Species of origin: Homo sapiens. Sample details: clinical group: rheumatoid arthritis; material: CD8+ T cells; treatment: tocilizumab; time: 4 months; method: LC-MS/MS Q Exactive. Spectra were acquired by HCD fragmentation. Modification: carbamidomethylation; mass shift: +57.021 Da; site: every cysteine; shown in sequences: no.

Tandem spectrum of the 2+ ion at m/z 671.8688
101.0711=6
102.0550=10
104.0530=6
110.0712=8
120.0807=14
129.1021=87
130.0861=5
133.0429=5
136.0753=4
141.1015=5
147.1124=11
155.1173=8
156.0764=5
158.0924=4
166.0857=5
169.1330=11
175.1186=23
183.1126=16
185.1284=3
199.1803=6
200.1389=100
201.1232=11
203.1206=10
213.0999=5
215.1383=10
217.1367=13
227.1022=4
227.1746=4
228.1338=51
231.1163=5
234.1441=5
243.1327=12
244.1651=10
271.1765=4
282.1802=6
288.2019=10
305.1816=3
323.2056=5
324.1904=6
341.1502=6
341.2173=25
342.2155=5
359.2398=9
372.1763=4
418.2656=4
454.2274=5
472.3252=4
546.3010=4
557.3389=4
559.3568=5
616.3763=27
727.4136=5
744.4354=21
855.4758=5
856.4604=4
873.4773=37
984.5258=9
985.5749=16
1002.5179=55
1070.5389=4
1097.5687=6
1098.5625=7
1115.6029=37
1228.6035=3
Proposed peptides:
1. NLLEEQGSIALR (almost certain, 99%)
PTMs: none | Precursor mass error: -1.6 ppm | Cleavages seen: 10 of 11 | Protein's organism: Homo sapiens | Stretches of unproven order: N1-L2
Fragment matches: {"101.0711": "imm. Q", "102.0550": "imm. E", "158.0924": "y1-NH3+", "175.1186": "y1+", "183.1126": "internal SI-H2O", "185.1284": "internal IA", "199.1803": "internal LL-CO", "200.1389": "a2+", "201.1232": "internal SI", "215.1383": "internal LE-CO", "227.1746": "internal LL", "228.1338": "b2+", "243.1327": "internal LE", "271.1765": "y2-NH3+", "288.2019": "y2+", "323.2056": "b3-H2O+", "324.1904": "b3-NH3+", "341.2173": "b3+", "342.2155": "y3-NH3+", "359.2398": "y3+", "372.1763": "internal LEE", "472.3252": "y4+", "559.3568": "y5+", "616.3763": "y6+", "727.4136": "y7-NH3+", "744.4354": "y7+", "873.4773": "y8+", "1002.5179": "y9+", "1115.6029": "y10+"}